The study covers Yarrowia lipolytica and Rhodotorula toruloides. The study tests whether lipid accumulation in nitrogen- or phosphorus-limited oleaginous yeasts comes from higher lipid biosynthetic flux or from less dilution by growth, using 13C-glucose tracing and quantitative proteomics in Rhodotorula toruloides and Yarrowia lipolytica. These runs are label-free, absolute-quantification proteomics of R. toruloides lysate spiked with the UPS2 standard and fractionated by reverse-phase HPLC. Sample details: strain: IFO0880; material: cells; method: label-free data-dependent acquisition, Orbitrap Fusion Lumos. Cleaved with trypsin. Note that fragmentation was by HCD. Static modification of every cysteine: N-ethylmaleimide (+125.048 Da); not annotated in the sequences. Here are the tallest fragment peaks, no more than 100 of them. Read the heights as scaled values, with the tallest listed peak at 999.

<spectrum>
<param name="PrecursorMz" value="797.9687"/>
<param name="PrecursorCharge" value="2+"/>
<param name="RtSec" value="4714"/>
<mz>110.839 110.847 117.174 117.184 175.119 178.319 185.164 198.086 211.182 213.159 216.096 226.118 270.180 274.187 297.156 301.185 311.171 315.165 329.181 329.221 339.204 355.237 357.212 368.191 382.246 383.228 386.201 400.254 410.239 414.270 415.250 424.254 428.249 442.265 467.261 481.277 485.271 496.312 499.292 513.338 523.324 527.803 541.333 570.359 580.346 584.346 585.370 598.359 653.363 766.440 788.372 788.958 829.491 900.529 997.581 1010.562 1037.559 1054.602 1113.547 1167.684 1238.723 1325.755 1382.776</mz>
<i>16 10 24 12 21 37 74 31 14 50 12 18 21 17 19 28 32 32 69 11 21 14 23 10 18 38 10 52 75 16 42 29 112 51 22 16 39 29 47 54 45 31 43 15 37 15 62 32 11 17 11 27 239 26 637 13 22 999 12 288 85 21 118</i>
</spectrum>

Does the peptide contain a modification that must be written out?
No, there is none to report.

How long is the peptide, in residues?
A total of 16 residues.

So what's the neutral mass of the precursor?
Neutral mass = 2 × (m/z − 1.00728) = 1593.923 Da.

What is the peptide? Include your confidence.
LVGSAIGPAPFPTIVR (99%)

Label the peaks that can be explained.
1054.602,y10
997.581,y9
1167.684,y11
829.491,y7
1382.776,y14
428.249,b5
1238.723,y12
410.239,b5-H2O
185.164,a2
329.181,internal GSAI
585.370,y5
513.338,a6
400.254,a5
213.159,b2
499.292,y9++
523.324,b6-H2O
541.333,b6
580.346,b7-H2O
598.359,b7
315.165,internal VGSA
527.803,y10++
198.086,internal GSA-H2O
788.958,parent-H2O++
900.529,y8
357.212,b4
1325.755,y13
339.204,b4-H2O
175.119,y1
270.180,b3
226.118,internal GPA
766.440,b9
274.187,y2
570.359,a7
584.346,y11++
1010.562,b11
216.096,internal GSA

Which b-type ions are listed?
b2, b3, b4, b5, b6, b7, b9 and b11.

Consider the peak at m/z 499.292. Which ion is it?
The m/z 499.292 peak is y9++, meaning the last 9 residues (PAPFPTIVR), charge 2+.

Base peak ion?
The signal at m/z 1054.602 is annotated y10: the last 10 residues (GPAPFPTIVR), charge 1+.